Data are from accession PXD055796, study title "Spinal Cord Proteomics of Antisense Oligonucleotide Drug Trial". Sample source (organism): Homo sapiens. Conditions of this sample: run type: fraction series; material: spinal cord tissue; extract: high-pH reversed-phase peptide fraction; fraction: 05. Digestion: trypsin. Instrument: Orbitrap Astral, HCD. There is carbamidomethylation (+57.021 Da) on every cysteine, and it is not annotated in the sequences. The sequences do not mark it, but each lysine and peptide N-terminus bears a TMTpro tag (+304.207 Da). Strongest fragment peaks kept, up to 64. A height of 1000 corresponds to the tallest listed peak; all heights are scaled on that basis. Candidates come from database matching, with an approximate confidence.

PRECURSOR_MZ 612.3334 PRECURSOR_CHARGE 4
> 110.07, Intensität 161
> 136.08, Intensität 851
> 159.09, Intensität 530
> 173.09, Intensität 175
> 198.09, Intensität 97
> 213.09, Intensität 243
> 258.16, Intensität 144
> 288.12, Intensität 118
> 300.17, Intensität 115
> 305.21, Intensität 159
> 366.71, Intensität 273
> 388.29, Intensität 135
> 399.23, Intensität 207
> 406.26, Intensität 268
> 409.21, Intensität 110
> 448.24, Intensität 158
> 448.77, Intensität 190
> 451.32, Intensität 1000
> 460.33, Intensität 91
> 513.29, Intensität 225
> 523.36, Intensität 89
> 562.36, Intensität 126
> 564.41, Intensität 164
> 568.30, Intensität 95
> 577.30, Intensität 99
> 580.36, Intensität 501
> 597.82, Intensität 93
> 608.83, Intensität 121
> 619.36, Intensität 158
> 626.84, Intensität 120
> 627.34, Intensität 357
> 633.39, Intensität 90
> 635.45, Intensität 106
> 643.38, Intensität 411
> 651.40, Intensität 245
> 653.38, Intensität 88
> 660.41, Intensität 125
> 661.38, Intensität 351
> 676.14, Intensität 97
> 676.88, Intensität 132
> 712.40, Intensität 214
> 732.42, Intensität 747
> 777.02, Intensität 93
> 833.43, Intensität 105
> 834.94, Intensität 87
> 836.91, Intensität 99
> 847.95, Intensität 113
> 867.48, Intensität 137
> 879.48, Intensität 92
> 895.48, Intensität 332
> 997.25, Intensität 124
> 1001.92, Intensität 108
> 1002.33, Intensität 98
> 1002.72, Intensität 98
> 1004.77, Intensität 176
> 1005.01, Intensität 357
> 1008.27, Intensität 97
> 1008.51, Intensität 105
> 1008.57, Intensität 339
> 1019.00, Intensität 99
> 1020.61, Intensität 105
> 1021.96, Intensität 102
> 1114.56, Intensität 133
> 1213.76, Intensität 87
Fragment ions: 451.32 y1, 580.36 y2, 651.40 y3, 867.48 y5, 577.30 y9^2+, 626.84 y10^2+, 406.26 b1, 661.38 b4, 732.42 b5, 895.48 b6, 1008.57 b7, 633.39 y3-H2O, 568.30 y9-H2O^2+, 562.36 a3, 288.12 ASE internal, 300.17 LW internal, 136.08 imm. Y, 159.09 imm. W, 305.21 intact tag
Proposed peptide: TPSAAYLWVGTGASEAEK - almost certain, 99%
Mods: only the fixed ones
Elemental formula: C98[13C]14H174N22[15N]4O34
Theoretical neutral mass: 2445.3037 Da
Error: +0.3 ppm
Bonds covered: 11 of 17
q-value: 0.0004
Source protein: Gelsolin (GSN, P06396)
Protein's organism: Homo sapiens
Stretches of unproven order: P2-A4, G10-A13, S14-E15